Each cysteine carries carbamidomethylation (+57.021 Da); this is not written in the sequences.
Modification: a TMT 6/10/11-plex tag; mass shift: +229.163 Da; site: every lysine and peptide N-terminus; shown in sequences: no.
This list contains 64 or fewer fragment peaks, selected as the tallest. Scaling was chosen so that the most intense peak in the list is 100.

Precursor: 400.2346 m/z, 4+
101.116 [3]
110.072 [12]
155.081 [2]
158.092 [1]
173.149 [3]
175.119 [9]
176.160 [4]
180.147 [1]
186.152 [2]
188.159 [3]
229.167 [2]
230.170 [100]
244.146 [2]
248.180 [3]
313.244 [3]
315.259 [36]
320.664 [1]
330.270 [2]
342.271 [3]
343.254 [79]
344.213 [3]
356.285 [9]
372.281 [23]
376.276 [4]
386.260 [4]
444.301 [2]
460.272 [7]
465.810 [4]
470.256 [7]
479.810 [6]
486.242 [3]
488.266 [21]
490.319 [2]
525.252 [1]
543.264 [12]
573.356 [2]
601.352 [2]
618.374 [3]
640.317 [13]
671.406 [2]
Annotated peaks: 230.170 tag ion; 488.266 b3; 640.317 y6; 543.264 y5; 110.072 immonium H; 175.119 y1; 460.272 a3; 470.256 b3-18; 479.810 b5(2+); 486.242 y4; 344.213 b1; 573.356 a4; 601.352 b4; 158.092 y1-17; 525.252 y5-18; 320.664 y6(2+)
Possible identities: {"NGSLKPGSSHR": "99%"}
PTMs: only the fixed ones | Chemical formula: C62[13C]8H118N20[15N]2O20 | Calculated mass: 1596.9102 Da | Explained intensity: 50% | Bonds covered: 7 of 10 | Protein: Tyrosine-protein kinase BTK (BTK, Q06187) | Residues: 172-182 | Protein's organism: Homo sapiens | Precursor neutral mass: 1596.909 Da

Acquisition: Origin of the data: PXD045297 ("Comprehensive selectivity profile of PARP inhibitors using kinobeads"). Species sampled: Homo sapiens. Sample details: material: lysate mix of HEK293, K-562, HepG2 cells and placenta; method: kinobeads pull-down, TMT labelled. The protease here was trypsin.